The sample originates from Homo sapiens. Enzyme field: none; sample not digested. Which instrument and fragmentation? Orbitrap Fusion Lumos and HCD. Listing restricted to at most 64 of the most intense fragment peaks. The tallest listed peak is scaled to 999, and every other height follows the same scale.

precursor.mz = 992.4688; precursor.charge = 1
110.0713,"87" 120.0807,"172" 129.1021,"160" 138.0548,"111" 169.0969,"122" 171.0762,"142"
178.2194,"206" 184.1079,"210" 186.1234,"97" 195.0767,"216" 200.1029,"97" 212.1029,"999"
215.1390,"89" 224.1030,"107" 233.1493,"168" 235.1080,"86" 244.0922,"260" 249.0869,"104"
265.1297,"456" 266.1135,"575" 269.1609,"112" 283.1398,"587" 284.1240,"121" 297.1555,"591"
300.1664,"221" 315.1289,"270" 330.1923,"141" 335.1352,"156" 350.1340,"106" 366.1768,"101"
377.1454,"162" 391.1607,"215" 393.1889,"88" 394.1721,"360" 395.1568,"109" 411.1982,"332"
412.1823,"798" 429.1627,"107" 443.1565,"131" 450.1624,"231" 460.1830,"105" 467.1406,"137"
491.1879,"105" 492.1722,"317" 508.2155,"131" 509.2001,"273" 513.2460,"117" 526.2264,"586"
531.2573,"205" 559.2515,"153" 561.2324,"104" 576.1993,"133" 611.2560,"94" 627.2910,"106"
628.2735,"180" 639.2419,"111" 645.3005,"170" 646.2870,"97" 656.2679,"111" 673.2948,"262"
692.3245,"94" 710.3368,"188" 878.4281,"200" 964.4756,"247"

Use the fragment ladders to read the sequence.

The precursor m/z of 992.4688 at charge 1+ translates to a neutral mass of 991.462 Da.

y series | from C-terminus | start H2O + H+ (19.018):
y2 233.1493: +214.1315 = a gap, perhaps L/I + T
y 710.3368: +477.1875 = a stretch of undetermined residues
y 878.4281: +168.0913 = a gap, perhaps A + P
How far from the last y ion to MH+? 114.04 = N

For the b series, read from the N-terminus and start from a proton (1.007):
b2 212.1029: +211.0956 = a gap, perhaps N + P
b3 283.1398: +71.0369 = A
b4 411.1982: +128.0584 = Q
b5 526.2264: +115.0282 = D
b6 673.2948: +147.0684 = F
From: last b ion; to: whole peptide (MH+ - H2O); difference: 301.16 = a stretch of undetermined residues

Joining the ladders at b 212.1029 and y 878.4281: 97.05 = P
Joining the ladders at b 673.2948 and y 233.1493: 87.03 = S

These singly charged ions give only part of the sequence: NPAQDFS<gap 214.1315>.

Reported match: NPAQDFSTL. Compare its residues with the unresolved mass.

TL weighs 214.132, for the gap of 214.1315.
The peptide's calculated mass is 991.461 Da.

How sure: firm, 99%
Identified fragments: 233.1493 [y2]; 710.3368 [y6]; 878.4281 [y8]; 212.1029 [b2]; 283.1398 [b3]; 411.1982 [b4]; 526.2264 [b5]; 673.2948 [b6]; 215.1390 [y2-H2O]; 692.3245 [y6-H2O]; 393.1889 [b4-H2O]; 394.1721 [b4-NH3]; 508.2155 [b5-H2O]; 509.2001 [b5-NH3]; 656.2679 [b6-NH3]; 184.1079 [a2]; 645.3005 [a6]; 297.1555 [PAQ internal]; 315.1289 [AQD internal]; 350.1340 [DFS internal]; 391.1607 [QDF internal]; 412.1823 [PAQD internal]; 559.2515 [PAQDF internal]; 646.2870 [PAQDFS internal]; 120.0807 [imm. F]